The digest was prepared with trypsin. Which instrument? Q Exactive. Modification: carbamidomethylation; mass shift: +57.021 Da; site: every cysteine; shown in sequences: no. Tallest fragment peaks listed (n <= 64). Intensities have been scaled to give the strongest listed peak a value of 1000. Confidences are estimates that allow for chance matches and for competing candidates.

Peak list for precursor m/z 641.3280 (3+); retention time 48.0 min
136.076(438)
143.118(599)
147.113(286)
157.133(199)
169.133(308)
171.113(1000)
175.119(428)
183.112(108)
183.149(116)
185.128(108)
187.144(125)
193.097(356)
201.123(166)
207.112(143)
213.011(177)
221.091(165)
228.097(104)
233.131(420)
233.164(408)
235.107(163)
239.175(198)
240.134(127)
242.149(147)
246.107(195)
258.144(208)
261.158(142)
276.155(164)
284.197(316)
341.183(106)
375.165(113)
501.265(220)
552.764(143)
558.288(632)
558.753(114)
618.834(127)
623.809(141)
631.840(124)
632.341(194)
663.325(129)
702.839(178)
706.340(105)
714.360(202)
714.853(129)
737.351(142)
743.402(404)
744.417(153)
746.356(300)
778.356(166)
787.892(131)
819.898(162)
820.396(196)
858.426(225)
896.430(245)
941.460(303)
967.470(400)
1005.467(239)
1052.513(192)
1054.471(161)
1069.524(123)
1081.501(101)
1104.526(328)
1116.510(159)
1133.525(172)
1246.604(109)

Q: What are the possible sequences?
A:
  VALFSGTLQM[+15.9949]DGKGPQEK (0.99)

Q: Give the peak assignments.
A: y1 at 147.113; y2 at 276.155; y4 at 501.265; y5 at 558.288; y7 at 743.402; y8 at 858.426; y9 at 1005.467; y10 at 1133.525; y11 at 1246.604; y11++ at 623.809; y13++ at 702.839; y14++ at 746.356; y15++ at 819.898; b2 at 171.113; b3 at 284.197; y2-H2O at 258.144; y10-CH4SO at 1069.524; y10-NH3 at 1116.510; y10-NH3++ at 558.753; y14-CH4SO++ at 714.360; y14-H2O++ at 737.351; y15-CH4SO++ at 787.892; a2 at 143.118; int(AL-CO) at 157.133; int(AL) at 185.128; int(FS-CO) at 207.112; int(SGT-H2O) at 228.097; int(LF-CO) at 233.164; int(FS) at 235.107; int(LQ) at 242.149; int(SGT) at 246.107; int(LF) at 261.158; y15++ isotope at 820.396

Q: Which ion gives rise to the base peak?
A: m/z 171.113 is due to b2, that is, the first 2 residues (VA), charge 1+.

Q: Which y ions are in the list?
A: y1, y2, y4, y5, y7, y8, y9, y10, y11, y13, y14 and y15.

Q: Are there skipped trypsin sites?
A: 1, on the C-terminal side of K13.

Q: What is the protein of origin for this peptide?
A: glycine--tRNA ligase (DPMN_058679, A0A9D4C2M6), residues 184 to 201.